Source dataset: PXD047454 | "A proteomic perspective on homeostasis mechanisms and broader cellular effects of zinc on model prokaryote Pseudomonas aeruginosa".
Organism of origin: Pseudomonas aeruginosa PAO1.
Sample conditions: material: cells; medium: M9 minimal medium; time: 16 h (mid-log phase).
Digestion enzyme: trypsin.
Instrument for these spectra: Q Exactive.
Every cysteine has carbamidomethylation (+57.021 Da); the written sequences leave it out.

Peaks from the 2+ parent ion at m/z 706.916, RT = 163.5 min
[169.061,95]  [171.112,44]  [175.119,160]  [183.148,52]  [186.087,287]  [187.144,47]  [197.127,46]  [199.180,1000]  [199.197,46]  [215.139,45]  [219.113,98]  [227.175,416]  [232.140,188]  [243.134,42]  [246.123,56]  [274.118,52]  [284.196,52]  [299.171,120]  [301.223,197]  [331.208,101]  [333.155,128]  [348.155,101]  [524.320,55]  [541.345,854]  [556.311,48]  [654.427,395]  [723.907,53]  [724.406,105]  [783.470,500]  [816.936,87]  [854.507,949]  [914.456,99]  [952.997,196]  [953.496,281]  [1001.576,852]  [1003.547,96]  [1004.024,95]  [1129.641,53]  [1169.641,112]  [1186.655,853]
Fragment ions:
m/z 175.119: y1
m/z 232.140: y2
m/z 331.208: y3
m/z 541.345: y5
m/z 654.427: y6
m/z 783.470: y7
m/z 854.507: y8
m/z 1001.576: y9
m/z 1129.641: y10
m/z 1186.655: y11
m/z 227.175: b2
m/z 284.196: b3
m/z 524.320: y5-NH3
m/z 556.311: y10-H2O^2
m/z 199.180: a2
m/z 171.112: int(IG)
m/z 186.087: int(GQ)
m/z 215.139: int(EL-CO)
m/z 219.113: int(FA)
m/z 243.134: int(EL)
m/z 299.171: int(IGQ)
m/z 333.155: int(GQF)
m/z 348.155: int(FAE)
Suggested sequence: LIGQFAELPIVGR, 99%
Mods: none
Molecular formula: C66H109N17O17
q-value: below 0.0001
Protein match: Valine--tRNA ligase (valS, Q9HXH0)
Position in protein: 242-254
Species: Pseudomonas aeruginosa
Neutral mass: 1411.817 Da